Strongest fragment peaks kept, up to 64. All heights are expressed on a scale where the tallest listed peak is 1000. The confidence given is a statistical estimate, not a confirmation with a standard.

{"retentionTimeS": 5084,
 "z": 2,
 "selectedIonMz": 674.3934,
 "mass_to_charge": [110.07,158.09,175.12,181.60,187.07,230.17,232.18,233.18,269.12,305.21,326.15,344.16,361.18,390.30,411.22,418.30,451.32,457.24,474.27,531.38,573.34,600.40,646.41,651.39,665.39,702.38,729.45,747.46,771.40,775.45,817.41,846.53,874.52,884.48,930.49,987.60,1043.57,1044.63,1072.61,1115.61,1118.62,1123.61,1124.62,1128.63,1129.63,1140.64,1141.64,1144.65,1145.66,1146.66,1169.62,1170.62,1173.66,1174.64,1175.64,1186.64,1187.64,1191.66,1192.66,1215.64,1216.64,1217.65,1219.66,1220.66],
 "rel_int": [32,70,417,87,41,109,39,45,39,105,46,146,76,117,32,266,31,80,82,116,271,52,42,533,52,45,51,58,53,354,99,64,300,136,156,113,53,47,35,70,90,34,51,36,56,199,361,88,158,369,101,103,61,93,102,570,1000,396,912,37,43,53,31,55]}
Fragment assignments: 175.12 (y1), 361.18 (y3), 474.27 (y4), 573.34 (y5), 702.38 (y6), 817.41 (y7), 930.49 (y8), 418.30 (b1), 531.38 (b2), 646.41 (b3), 775.45 (b4), 874.52 (b5), 987.60 (b6), 1044.63 (b7), 1173.66 (b8), 158.09 (y1-NH3), 344.16 (y3-NH3), 457.24 (y4-NH3), 390.30 (a1), 747.46 (a4), 846.53 (a5), 665.39 (prec-H2O 2+), 305.21 (intact tag)
Best hit: [TMTpro]-LIS[Formyl]EVIGER
Posterior probability: 0.90
Chemical formula: C53[13C]7H103N13[15N]2O19
Theoretical neutral mass: 1346.7730 Da
Mass error: -0.6 ppm
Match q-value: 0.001
Measured neutral mass: 1346.772 Da

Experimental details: Derived from Mus musculus. Recorded for this sample: material: liver; mixed channels: liver from 8 mouse strains (129S1/SvImJ, A/J, C57BL/6J, CAST/EiJ, NOD/ShiLtJ, NZO/HlLtJ, PWK/PhJ, WSB/EiJ). Proteolysis: trypsin. Acquisition: HCD on Orbitrap Eclipse.